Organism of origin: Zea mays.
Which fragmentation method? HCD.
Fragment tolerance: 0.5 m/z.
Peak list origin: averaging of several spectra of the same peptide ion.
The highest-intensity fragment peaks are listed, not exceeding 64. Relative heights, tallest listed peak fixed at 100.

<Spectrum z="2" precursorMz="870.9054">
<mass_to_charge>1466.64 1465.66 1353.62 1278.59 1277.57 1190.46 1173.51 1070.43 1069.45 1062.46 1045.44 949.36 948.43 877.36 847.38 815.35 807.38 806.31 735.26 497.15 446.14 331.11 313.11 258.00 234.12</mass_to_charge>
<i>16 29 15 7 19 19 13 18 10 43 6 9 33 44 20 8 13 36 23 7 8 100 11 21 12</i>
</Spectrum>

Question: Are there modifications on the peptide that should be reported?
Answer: No, none to report.

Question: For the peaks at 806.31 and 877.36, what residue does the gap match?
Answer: Gap: 71.05 | Match: alanine (A) | Residue mass: 71.04

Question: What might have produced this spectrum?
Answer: QFTSSQNAAADSTTPSK
How sure: firm

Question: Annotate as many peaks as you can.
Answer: y2 at 234.12, y3 at 331.11, y7 at 735.26, y8 at 806.31, y9 at 877.36, y10 at 948.43, y11 at 1062.46, y13 at 1277.57, y15 at 1465.66, y3-H2O at 313.11, y11-NH3 at 1045.44, y12-NH3 at 1173.51, b2-H2O at 258.00, b4-H2O at 446.14, b8-NH3 at 847.38, y12 or b12-H2O at 1190.46, y8 isotope at 807.38, y10 isotope at 949.36, y13 isotope at 1278.59, y15 isotope at 1466.64

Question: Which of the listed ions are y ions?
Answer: y2, y3, y7, y8, y9, y10, y11, y13 and y15.

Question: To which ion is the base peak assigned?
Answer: Peak m/z 331.11 -> y3: the last 3 residues (PSK), charge 1+.

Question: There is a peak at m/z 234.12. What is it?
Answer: m/z 234.12 is y2: the last 2 residues (SK), charge 1+.